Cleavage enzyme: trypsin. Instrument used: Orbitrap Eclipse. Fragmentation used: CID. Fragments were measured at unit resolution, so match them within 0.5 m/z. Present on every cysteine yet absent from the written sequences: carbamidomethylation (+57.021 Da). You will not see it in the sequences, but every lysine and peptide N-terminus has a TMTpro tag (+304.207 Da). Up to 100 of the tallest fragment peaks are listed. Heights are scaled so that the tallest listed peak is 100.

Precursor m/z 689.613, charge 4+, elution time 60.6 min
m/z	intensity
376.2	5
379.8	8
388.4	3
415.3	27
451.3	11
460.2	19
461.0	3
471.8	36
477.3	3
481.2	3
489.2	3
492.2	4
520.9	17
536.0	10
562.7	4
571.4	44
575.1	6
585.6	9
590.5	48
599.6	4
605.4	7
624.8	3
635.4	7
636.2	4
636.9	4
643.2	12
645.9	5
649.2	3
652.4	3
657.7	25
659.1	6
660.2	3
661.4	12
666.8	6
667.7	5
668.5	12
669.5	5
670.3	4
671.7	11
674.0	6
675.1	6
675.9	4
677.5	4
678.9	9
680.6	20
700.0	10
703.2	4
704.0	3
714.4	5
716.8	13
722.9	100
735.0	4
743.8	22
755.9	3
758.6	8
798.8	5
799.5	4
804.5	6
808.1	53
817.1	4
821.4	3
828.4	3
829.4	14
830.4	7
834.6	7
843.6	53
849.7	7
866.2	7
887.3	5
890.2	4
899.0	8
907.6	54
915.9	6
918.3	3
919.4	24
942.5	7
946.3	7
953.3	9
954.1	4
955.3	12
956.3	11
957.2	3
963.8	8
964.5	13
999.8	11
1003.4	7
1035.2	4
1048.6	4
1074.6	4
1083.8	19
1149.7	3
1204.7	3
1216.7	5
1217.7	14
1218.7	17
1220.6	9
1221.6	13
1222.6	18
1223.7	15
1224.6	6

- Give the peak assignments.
  520.9 (y10++), 585.6 (y11++ +E), 808.1 (y15++), 843.6 (y16++ +A), 907.6 (y17++ +Q), 643.2 (y18+++ +L), 999.8 (y19++ +A), 1083.8 (y21++ +PA), 722.9 (y21+++), 376.2 (b1 +A), 477.3 (b2 +T), 590.5 (b3 +I), 758.6 (b5 +PA), 942.5 (b7 +AL), 471.8 (b7++), 571.4 (b9++ +QA), 415.3 (y7++ or b6++), 743.8 (y14++ or b12++), 829.4 (y7 or b6), 964.5 (y18++ or b17++)

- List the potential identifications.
  ATIPAALQAQESTEGPGTGQDRPR, probability 99%

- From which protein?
  Sterol 26-hydroxylase, mitochondrial (Cyp27a1, Q9DBG1), residues 32 to 55.

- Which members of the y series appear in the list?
  y10, y11, y15, y16, y17, y18, y19 and y21.

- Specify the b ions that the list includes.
  b1, b2, b3, b5, b7 and b9.

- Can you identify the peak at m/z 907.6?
  m/z 907.6 is identified as y17++, representing the last 17 residues (QAQESTEGPGTGQDRPR), charge 2+.